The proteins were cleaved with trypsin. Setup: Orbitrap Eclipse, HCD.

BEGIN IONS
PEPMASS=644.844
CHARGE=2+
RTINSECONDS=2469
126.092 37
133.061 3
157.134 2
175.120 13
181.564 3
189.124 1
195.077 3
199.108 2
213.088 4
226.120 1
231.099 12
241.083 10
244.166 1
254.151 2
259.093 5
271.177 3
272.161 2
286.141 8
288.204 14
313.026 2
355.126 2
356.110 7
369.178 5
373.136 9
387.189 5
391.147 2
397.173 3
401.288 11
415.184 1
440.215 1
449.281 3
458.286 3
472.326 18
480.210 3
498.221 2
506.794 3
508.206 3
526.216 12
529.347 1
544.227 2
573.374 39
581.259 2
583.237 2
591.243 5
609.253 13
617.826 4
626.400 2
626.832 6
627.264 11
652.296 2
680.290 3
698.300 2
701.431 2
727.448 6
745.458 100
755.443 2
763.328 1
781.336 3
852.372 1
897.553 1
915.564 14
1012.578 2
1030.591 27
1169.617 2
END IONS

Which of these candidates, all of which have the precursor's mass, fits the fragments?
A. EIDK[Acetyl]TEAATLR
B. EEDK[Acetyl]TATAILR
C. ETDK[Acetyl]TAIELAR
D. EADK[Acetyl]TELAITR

B
Per candidate, the matched b and y ions number 2 for A, 11 for B, 2 for C and 2 for D.

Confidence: 99%
Fragment ions:
K(ac)-NH3 immonium 126.092
y1 175.120
a2 231.099
b2-H2O 241.083
int. K[Acetyl]T-CO 244.166
int. K[Acetyl]T-H2O 254.151
b2 259.093
y2-NH3 271.177
int. K[Acetyl]T 272.161
int. DK[Acetyl] 286.141
y2 288.204
b3-H2O 356.110
int. DK[Acetyl]T-H2O 369.178
int. DK[Acetyl]T 387.189
int. EDK[Acetyl]-H2O 397.173
y3 401.288
int. EDK[Acetyl] 415.184
y8-H2O++ 449.281
y8++ 458.286
y4 472.326
y9-H2O++ 506.794
b4-H2O 526.216
b4 544.227
y5 573.374
y6-H2O 626.400
b5-H2O 627.264
b6-H2O 698.300
y7-H2O 727.448
y7 745.458
y8-H2O 897.553
y8 915.564
y9-H2O 1012.578
y9 1030.591